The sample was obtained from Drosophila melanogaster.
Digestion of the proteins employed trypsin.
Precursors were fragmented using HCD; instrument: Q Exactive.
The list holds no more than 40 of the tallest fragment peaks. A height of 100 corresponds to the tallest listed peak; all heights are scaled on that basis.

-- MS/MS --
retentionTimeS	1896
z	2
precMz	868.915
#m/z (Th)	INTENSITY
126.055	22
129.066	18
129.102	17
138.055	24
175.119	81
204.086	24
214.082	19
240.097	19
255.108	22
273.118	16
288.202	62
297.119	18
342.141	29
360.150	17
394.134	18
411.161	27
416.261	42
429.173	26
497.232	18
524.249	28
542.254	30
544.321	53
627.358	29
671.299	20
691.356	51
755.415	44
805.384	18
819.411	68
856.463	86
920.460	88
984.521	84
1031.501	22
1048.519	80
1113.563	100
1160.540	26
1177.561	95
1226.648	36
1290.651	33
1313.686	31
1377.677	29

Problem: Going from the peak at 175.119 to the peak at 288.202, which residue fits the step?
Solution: The separation is 113.083, consistent with leucine or isoleucine (L/I) at residue mass 113.084.

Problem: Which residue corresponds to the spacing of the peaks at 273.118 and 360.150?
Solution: A difference of 87.032 is observed; it matches serine (S), residue mass 87.032.

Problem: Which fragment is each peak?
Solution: 175.119 [y1], 288.202 [y2], 416.261 [y3], 544.321 [y4], 691.356 [y5], 819.411 [y6], 920.460 [y7], 1048.519 [y8], 1177.561 [y9], 1290.651 [y10], 1377.677 [y11], 129.066 [b2], 273.118 [b4], 360.150 [b5], 627.358 [y5-CH4SO], 755.415 [y6-CH4SO], 856.463 [y7-CH4SO], 984.521 [y8-CH4SO], 1031.501 [y8-NH3], 1113.563 [y9-CH4SO], 1160.540 [y9-NH3], 1226.648 [y10-CH4SO], 1313.686 [y11-CH4SO], 255.108 [b4-H2O], 342.141 [b5-H2O], 429.173 [b6-H2O], 542.254 [b7-H2O], 671.299 [b8-H2O]

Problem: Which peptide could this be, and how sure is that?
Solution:
1. AGSGSSLEQTQM[Oxidation]QQLR (near certain, 99%)

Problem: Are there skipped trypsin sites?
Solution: No site was missed.

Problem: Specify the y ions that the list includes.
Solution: y1, y2, y3, y4, y5, y6, y7, y8, y9, y10 and y11.